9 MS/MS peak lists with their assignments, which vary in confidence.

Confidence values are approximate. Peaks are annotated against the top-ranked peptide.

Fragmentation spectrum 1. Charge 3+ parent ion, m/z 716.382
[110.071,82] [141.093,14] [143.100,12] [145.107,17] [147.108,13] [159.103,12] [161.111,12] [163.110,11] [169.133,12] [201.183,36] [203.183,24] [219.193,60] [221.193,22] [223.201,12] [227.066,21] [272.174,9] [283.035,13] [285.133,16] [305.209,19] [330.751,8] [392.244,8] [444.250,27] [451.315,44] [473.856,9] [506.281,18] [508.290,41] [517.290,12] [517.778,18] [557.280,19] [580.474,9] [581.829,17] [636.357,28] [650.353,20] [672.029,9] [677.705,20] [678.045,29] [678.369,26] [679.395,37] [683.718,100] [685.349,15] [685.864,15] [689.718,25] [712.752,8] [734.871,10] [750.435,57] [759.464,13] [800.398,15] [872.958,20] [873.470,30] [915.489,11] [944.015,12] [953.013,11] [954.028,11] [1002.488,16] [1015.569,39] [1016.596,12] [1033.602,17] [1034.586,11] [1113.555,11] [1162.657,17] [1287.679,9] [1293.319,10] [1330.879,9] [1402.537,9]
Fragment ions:
  451.315 y1
  679.395 y3
  750.435 y4
  444.250 y5 2+
  517.778 y6 2+
  392.244 b1
  1113.555 b7
  557.280 b7 2+
  734.871 b10 2+
  1015.569 b7-H3PO4
  508.290 b7-H3PO4 2+
  1162.657 b8-H3PO4
  581.829 b8-H3PO4 2+
  650.353 b9-H3PO4 2+
  685.864 b10-H3PO4 2+
  683.718 p-H3PO4 3+
  285.133 int. FH
  110.071 immonium H
  305.209 intact tag
Leading candidate: (itraq8)-SARS(ph)VLDFHANNK(itraq8)
Posterior probability: 85%
Competing matches: (itraq8)-S(ph)ARSVLDFHANNK(itraq8) 15%
Modified residues: an iTRAQ 8-plex tag on the N-terminus, phosphorylation on S4 and an iTRAQ 8-plex tag on K13 | Cleavages seen: 6 of 12 | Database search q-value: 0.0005

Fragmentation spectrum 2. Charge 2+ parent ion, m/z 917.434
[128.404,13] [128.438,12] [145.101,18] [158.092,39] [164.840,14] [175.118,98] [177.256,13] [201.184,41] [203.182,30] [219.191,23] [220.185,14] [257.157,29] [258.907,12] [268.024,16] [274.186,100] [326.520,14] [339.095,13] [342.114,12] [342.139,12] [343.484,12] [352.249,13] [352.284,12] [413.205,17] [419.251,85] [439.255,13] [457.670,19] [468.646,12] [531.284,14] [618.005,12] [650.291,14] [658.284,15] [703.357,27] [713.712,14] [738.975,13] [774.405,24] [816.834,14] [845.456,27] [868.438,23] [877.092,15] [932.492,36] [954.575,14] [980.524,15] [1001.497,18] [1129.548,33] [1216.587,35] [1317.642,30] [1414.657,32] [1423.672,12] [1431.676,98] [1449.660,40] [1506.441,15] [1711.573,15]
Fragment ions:
  175.118 y1
  274.186 y2
  531.284 y5
  703.357 y7
  774.405 y8
  845.456 y9
  932.492 y10
  419.251 b1
  158.092 y1-NH3
  257.157 y2-NH3
  1001.497 y11-H3PO4
  1129.548 y13-H3PO4
  1216.587 y14-H3PO4
  1317.642 y15-H3PO4
  868.438 p-H3PO4 2+
Leading candidate: (itraq8)-NTSGAS(ph)SAAATGAEVR
Posterior probability: 55%
Competing matches: (itraq8)-NTSGASS(ph)AAATGAEVR 40%

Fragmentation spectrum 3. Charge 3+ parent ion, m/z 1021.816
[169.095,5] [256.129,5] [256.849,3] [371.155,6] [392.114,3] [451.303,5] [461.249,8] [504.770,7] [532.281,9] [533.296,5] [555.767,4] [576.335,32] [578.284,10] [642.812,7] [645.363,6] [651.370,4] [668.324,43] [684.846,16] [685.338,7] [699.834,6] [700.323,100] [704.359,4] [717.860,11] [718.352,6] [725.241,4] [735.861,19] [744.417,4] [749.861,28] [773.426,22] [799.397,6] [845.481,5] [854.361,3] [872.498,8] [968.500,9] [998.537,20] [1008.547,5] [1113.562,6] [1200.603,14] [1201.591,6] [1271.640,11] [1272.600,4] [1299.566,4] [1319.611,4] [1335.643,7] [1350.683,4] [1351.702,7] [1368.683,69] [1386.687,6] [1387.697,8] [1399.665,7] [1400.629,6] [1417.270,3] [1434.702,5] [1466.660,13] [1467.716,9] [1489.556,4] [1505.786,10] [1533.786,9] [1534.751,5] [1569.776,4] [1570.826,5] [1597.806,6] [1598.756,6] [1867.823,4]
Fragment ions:
  461.249 y5
  532.281 y6
  645.363 y7
  773.426 y9
  872.498 y10
  1466.660 y16
  576.335 b2
  744.417 b4
  845.481 b5
  1008.547 b6
  504.770 b6 2+
  578.284 b7 2+
  642.812 b8 2+
  1399.665 b9
  700.323 b9 2+
  749.861 b10 2+
  1597.806 b11
  799.397 b11 2+
  998.537 y12-H3PO4
  1113.562 y13-H3PO4
  1200.603 y14-H3PO4
  1271.640 y15-H3PO4
  1368.683 y16-H3PO4
  684.846 y16-H3PO4 2+
  1335.643 b9-CH4SO
  1533.786 b11-CH4SO
  1400.629 b25-H2O 2+
  1569.776 a11
  169.095 int. PA
  256.129 int. PAS
  371.155 int. PASD
  392.114 int. M(ox)ED
Leading candidate: (itraq8)-RDPATYM(ox)EDVVPASDGS(ph)VGALATGGAR
Posterior probability: 98%
Modified residues: an iTRAQ 8-plex tag on the N-terminus, oxidation on M7 and phosphorylation on S17 | Cleavages seen: 14 of 26

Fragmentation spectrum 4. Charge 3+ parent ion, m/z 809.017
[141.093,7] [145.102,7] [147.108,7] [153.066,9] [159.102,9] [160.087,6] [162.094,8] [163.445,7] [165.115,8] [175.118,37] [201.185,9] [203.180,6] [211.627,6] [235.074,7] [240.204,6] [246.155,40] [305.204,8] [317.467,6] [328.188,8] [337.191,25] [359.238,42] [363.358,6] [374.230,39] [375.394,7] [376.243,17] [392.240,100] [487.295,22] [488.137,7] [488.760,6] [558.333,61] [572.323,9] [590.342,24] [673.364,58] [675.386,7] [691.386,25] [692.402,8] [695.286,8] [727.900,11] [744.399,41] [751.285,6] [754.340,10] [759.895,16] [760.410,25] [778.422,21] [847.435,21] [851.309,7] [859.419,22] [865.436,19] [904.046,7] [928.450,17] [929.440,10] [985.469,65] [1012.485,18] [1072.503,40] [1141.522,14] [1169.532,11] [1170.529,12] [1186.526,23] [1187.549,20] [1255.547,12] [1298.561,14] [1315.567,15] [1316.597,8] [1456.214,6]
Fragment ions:
  175.118 y1
  246.155 y2
  359.238 y3
  487.295 y4
  558.333 y5
  673.364 y6
  744.399 y7
  859.419 y8
  392.240 b1
  590.342 b3
  691.386 b4
  778.422 b5
  1012.485 b7
  1141.522 b8
  928.450 y9-H3PO4
  985.469 y10-H3PO4
  1072.503 y11-H3PO4
  1186.526 y12-H3PO4
  1315.567 y13-H3PO4
  572.323 b3-H2O
  760.410 b5-H2O
  847.435 b6-H2O
  235.074 int. SM(ox)
Leading candidate: (itraq8)-SPTTSSM(ox)ENSGS(ph)DADAQIAR
Posterior probability: 98%
Modified residues: an iTRAQ 8-plex tag on the N-terminus, oxidation on M7 and phosphorylation on S12 | Cleavages seen: 14 of 19

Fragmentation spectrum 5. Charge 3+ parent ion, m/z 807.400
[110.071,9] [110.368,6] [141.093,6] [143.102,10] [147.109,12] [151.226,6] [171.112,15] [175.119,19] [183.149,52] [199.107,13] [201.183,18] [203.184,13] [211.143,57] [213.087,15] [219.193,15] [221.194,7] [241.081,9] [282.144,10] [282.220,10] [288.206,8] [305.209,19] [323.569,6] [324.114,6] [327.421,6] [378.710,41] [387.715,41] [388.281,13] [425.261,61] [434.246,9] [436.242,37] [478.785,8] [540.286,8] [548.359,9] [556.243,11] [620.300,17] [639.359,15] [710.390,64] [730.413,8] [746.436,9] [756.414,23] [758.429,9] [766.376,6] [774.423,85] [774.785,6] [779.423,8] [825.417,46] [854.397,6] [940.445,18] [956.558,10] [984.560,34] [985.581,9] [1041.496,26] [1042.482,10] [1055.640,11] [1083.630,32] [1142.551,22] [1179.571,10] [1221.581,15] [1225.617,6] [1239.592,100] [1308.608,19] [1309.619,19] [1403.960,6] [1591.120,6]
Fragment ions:
  175.119 y1
  288.206 y2
  425.261 y3
  540.286 y4
  639.359 y5
  710.390 y6
  825.417 y7
  940.445 y8
  1041.496 y9
  1142.551 y10
  1239.592 y11
  620.300 y11 2+
  1221.581 y11-H2O
  766.376 y14-NH3 2+
  241.081 b2-H3PO4
  774.423 b4-H3PO4
  854.397 b4-H2O
  387.715 b4-H3PO4 2+
  436.242 b5-H3PO4 2+
  984.560 b6-H3PO4
  1083.630 b7-H3PO4
  171.112 int. AV
  183.149 int. PL-CO
  199.107 int. PT
  211.143 int. PL
  110.071 immonium H
  305.209 intact tag
Leading candidate: (ac)-S(ph)ETK(itraq8)PLVPTTDDAVDHLR
Posterior probability: 90%
Competing matches: (ac)-SET(ph)K(itraq8)PLVPTTDDAVDHLR 10%
Modified residues: acetylation on the N-terminus, phosphorylation on S1 and an iTRAQ 8-plex tag on K4 | Cleavages seen: 11 of 17 | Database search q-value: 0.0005

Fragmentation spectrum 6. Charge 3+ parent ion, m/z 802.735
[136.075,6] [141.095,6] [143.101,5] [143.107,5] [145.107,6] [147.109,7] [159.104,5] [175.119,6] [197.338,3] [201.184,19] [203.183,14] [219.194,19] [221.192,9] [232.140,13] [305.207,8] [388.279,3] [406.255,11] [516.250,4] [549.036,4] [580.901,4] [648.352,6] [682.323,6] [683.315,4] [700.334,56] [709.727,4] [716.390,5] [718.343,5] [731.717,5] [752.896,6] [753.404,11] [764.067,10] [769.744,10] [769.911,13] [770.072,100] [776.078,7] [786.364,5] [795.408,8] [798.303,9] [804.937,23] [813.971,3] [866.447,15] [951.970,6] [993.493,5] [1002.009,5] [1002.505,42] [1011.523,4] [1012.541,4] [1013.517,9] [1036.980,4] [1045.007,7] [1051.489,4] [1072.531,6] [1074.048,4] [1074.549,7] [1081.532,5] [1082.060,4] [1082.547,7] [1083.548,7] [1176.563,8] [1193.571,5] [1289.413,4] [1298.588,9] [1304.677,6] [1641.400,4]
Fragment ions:
  175.119 y1
  232.140 y2
  798.303 y7
  406.255 b1
  795.408 b6
  866.447 b7
  1013.517 b8
  1176.563 b9
  804.937 b10 2+
  516.250 y5-H3PO4
  700.334 y7-H3PO4
  648.352 y9-H3PO4 2+
  951.970 y16-H3PO4 2+
  770.072 p-H3PO4 3+
  136.075 immonium Y
Leading candidate: (itraq8)-TGSSSAAFYK(itraq8)PSSQS(ph)GR
Posterior probability: 65%
Competing matches: (itraq8)-TGSSSAAFYK(itraq8)PSS(ph)QSGR 30%

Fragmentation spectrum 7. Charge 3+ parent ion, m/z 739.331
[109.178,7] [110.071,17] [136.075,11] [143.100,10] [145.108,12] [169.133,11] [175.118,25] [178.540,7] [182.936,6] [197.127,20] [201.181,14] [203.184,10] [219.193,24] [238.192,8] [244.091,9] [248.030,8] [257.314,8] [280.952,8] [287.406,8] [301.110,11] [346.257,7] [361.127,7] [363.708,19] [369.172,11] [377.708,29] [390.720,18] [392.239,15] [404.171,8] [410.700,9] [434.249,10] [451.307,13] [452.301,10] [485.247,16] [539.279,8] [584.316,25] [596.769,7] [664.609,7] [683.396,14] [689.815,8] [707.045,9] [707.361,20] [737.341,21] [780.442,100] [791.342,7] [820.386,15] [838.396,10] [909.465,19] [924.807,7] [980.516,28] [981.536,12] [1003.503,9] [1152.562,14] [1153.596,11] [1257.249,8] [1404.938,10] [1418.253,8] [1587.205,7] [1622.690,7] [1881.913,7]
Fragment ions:
  175.118 y1
  485.247 y3
  584.316 y4
  683.396 y5
  780.442 y6
  390.720 y6 2+
  909.465 y7
  980.516 y8
  1152.562 y10
  392.239 b1
  539.279 b2
  737.341 b4-H3PO4
  838.396 b5-H3PO4
  169.133 int. PV-CO
  197.127 int. PV
  244.091 int. GDA
  301.110 int. QGD
  136.075 immonium Y
Leading candidate: (itraq8)-SM(ox)S(ph)ETQGDAEPVVYFR
Posterior probability: 95%
Modified residues: an iTRAQ 8-plex tag on the N-terminus, oxidation on M2 and phosphorylation on S3 | Cleavages seen: 10 of 15 | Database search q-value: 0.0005

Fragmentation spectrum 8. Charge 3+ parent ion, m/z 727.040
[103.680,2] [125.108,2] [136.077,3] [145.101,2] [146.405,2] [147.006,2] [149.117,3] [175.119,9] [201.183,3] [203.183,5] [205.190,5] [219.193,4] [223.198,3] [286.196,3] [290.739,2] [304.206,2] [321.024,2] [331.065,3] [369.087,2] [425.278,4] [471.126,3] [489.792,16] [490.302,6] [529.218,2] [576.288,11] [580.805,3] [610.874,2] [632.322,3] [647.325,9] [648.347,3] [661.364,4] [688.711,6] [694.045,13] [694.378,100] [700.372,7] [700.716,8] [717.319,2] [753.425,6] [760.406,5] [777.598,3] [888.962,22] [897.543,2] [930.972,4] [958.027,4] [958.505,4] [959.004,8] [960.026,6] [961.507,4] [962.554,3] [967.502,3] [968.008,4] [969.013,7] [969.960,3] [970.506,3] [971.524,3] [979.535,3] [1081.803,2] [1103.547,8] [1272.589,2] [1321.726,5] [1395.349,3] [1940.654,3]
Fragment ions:
  175.119 y1
  425.278 y4 2+
  489.792 y5 2+
  1321.726 y8
  661.364 y8 2+
  753.425 y10 2+
  576.288 b3-H3PO4
  647.325 b4-H3PO4
  760.406 b5-H3PO4
  1103.547 b8-H3PO4
  694.378 p-H3PO4 3+
Leading candidate: (itraq8)-SS(ph)DAIEVDEELK(itraq8)R
Posterior probability: 50%
Competing matches: (itraq8)-S(ph)SDAIEVDEELK(itraq8)R 45%

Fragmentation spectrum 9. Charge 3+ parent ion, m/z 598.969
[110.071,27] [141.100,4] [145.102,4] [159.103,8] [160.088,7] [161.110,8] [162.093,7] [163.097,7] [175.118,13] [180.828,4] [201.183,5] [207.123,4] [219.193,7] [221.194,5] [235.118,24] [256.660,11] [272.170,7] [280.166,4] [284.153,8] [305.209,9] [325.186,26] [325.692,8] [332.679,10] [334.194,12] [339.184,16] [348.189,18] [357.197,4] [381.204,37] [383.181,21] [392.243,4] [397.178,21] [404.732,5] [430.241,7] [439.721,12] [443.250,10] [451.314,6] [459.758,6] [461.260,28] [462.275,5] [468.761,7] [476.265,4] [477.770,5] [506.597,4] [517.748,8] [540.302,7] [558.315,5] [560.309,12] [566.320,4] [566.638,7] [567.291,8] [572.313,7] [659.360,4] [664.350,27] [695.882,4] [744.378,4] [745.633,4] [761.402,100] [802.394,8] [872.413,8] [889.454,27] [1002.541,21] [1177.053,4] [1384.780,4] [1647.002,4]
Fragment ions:
  175.118 y1
  272.170 y2
  430.241 y4
  567.291 y5
  284.153 y5 2+
  664.350 y6
  332.679 y6 2+
  761.402 y7
  381.204 y7 2+
  889.454 y8
  1002.541 y9
  392.243 b1
  397.178 b4 2+
  517.748 b6 2+
  744.378 y7-NH3
  461.260 b2-H3PO4
  558.315 b3-H3PO4
  348.189 b4-H3PO4 2+
  404.732 b5-H3PO4 2+
  468.761 b6-H3PO4 2+
  207.123 int. PH-CO
  235.118 int. PH
  110.071 immonium H
  305.209 intact tag
Leading candidate: (itraq8)-SS(ph)PHLQPPHSAPR
Posterior probability: 98%
Modified residues: an iTRAQ 8-plex tag on the N-terminus and phosphorylation on S2 | Cleavages seen: 9 of 12 | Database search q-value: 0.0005

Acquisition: Organism(s): Phaeodactylum tricornutum. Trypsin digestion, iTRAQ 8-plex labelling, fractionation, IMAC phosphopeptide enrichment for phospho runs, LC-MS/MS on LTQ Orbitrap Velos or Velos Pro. The digesting enzyme was trypsin. Acquired on LTQ Orbitrap Velos.